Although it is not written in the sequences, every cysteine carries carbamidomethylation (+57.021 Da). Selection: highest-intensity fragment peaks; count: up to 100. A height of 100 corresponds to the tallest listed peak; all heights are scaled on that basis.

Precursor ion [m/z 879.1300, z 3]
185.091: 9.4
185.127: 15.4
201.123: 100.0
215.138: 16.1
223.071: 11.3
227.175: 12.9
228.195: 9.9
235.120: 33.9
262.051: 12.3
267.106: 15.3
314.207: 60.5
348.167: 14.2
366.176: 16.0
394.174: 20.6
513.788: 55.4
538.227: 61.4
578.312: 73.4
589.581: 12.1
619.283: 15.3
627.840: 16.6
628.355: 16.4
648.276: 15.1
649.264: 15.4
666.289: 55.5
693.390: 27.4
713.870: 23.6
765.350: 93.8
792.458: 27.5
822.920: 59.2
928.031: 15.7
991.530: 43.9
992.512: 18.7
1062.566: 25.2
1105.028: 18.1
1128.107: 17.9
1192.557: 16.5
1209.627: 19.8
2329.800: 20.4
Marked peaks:
| m/z | ion |
|---|---|
| 394.174 | y3+ +CSK |
| 538.227 | y5+ +SG |
| 666.289 | y6+ +Q |
| 765.350 | y7+ +V |
| 991.530 | y9+ +IL |
| 1062.566 | y10+ +A |
| 1209.627 | y11+ +F |
| 1105.028 | y20++ |
| 201.123 | b2+ +TV |
| 314.207 | b3+ +L |
| 693.390 | b6+ +LHE |
| 792.458 | b7+ +V |
| 513.788 | b9++ +PH |
| 578.312 | b10++ +E |
| 627.840 | b11++ +V |
| 713.870 | b13++ +GD |
| 822.920 | b15++ +FA |
| 648.276 | y6-H2O+ |
| 649.264 | y6-NH3+ |
| 185.127 | int(AI) |
| 227.175 | int(LL) |
| 235.120 | int(PH) |
| 267.106 | int(HE) |
| 348.167 | int(HEV-H2O) |
| 366.176 | int(HEV) |
Match: TVLLHEVPHEVGDFAILVQSGCSK - 0.99
PTMs: only the fixed ones
Bond coverage: 15 of 23
Protein: Zinc transporter SLC39A7 (SLC39A7, Q92504)
Species: Homo sapiens
Precursor neutral mass: 2634.368 Da
Order taken from the database: T1-V2, H5-E6, P8-H9, G12-D13, S20-G21, C22-K24

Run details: organism=Homo sapiens. Conditions of this sample: material: cultured cells; fraction: HILIC fraction 10. Fragmentation method: HCD.